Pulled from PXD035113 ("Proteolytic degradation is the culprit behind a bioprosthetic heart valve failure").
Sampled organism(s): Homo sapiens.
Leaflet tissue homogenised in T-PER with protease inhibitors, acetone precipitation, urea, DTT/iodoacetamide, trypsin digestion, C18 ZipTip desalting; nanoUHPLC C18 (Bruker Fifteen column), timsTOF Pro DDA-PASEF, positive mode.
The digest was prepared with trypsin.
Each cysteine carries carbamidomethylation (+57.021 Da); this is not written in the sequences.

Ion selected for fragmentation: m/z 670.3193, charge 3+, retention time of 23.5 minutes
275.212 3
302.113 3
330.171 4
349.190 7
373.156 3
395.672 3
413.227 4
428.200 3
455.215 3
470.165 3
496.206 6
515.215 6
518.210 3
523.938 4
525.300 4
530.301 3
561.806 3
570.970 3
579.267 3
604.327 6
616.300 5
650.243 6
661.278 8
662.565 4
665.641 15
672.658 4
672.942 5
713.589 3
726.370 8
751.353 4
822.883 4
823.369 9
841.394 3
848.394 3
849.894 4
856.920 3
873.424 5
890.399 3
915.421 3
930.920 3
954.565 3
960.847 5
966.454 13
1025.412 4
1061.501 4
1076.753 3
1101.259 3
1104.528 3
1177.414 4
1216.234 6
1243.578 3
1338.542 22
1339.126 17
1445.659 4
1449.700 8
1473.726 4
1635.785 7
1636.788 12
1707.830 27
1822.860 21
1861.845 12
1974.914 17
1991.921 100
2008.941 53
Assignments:
y3 349.190
y8++ 455.215
y9 966.454
y11++ 604.327
y14 1636.788
y15 1707.830
y16 1822.860
b2 302.113
p 2008.941
Best candidate: WDAWNELKGTSKEDAMK 0.90
Elemental formula: C88H133N23O29S
Monoisotopic mass: 2007.9360 Da
Error: +0.0 ppm
Share of listed intensity explained: 27%
Bonds covered: 7 of 16
Taxon: Homo sapiens
Order not fixed by the main ion series: W4-E6, L7-K8, T10-D14, A15-K17